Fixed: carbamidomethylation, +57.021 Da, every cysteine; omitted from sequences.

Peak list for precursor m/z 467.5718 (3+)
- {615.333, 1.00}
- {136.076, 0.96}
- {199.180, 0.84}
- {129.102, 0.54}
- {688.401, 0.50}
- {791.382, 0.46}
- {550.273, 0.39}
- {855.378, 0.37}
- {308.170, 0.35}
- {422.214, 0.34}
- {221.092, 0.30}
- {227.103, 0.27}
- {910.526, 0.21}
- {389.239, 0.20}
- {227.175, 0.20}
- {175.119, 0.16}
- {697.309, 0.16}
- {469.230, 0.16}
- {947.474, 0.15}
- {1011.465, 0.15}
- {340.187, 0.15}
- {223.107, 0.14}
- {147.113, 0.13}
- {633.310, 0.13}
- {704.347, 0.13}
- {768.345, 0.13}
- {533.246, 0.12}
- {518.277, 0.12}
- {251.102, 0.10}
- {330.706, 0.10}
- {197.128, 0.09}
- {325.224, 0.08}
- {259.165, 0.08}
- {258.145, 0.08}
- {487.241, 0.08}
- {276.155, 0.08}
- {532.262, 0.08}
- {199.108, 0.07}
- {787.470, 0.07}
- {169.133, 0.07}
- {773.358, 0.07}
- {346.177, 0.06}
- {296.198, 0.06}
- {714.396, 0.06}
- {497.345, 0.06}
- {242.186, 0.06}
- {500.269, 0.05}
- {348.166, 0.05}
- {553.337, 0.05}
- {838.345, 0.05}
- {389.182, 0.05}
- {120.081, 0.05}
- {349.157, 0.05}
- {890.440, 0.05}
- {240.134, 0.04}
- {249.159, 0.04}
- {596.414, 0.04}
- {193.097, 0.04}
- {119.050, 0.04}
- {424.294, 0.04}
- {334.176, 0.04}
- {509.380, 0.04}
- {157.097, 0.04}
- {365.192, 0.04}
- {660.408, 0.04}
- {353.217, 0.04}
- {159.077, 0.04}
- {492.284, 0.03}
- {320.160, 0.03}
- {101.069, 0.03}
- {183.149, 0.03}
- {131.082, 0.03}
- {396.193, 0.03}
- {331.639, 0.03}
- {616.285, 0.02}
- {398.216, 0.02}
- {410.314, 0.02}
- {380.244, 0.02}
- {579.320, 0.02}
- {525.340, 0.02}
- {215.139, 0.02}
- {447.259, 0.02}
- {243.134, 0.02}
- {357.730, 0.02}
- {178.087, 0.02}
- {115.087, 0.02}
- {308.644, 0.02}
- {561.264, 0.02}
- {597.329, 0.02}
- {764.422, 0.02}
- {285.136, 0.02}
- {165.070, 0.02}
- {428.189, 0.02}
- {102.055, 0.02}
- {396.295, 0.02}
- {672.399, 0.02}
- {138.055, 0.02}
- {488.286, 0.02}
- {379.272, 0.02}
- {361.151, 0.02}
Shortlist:
  LIYGVSAM[+15.9949]QGW[+3.9949]R	0.90
Calculated mass: 1399.6918 Da | Precursor error: +1.2 ppm | Protein: Protein phosphatase 2C homolog 2 (SMACR_06516, A0A8S8ZGC1) | Taxon: Sordaria macrospora | Stretches of unproven order: none
Peak labels:
y1 175.12
y2 365.19
y3 422.21
y4 550.27
y5 697.31
y5^2 349.16
y6 768.35
y7 855.38
y7^2 428.19
y9 1011.47
b2 227.18
b4 447.26
y2-17 348.17
y4-18 532.26
y4-17 533.25
y5-64 633.31
y6-64 704.35
y7-64 791.38
y7-17 838.35
y7-64^2 396.19
y9-64 947.47
a2 199.18
VSA-18 internal 240.13
VSA internal 258.15
YGV internal 320.16
IYG internal 334.18
Imm-Q 101.07
Imm-Y 136.08

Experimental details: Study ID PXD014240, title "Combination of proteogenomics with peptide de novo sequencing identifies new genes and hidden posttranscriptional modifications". Derived from Sordaria macrospora. Digestion protease: trypsin.